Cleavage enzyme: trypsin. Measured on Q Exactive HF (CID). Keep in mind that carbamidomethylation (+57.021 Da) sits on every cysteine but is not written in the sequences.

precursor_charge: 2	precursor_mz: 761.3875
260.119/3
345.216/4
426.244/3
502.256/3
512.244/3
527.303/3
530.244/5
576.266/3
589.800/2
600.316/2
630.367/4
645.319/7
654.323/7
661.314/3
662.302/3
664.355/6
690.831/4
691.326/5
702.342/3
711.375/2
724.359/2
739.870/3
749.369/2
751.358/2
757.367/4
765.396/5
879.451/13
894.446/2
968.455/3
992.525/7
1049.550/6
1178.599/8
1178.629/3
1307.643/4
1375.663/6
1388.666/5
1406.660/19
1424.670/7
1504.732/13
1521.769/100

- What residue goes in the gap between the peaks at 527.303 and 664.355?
  The step is 137.052; histidine (H) has residue mass 137.059 and matches it.

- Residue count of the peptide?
  14 amino acid residues.

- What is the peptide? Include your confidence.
  TIEEGINTHTHAAK
Confidence: firm, 99%

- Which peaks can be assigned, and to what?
  426.244 = y4; 512.244 = b5-H2O; 527.303 = y5; 530.244 = b5; 589.800 = y11^2; 645.319 = y12-H2O^2; 654.323 = y12^2; 664.355 = y6; 702.342 = y13-NH3^2; 757.367 = b7; 765.396 = y7; 879.451 = y8; 992.525 = y9; 1049.550 = y10; 1178.599 = y11; 1307.643 = y12; 1375.663 = b13; 1521.769 = prec

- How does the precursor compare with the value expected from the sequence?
  Compared with the calculated m/z (761.3864), the error amounts to +1.4 ppm.

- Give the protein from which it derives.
  Supervillin (Svil, Q8K4L3), residues 1474 to 1487.

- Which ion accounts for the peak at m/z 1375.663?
  The peak at m/z 1375.663 is assigned to b13, which represents the first 13 residues (TIEEGINTHTHAA), charge 1+.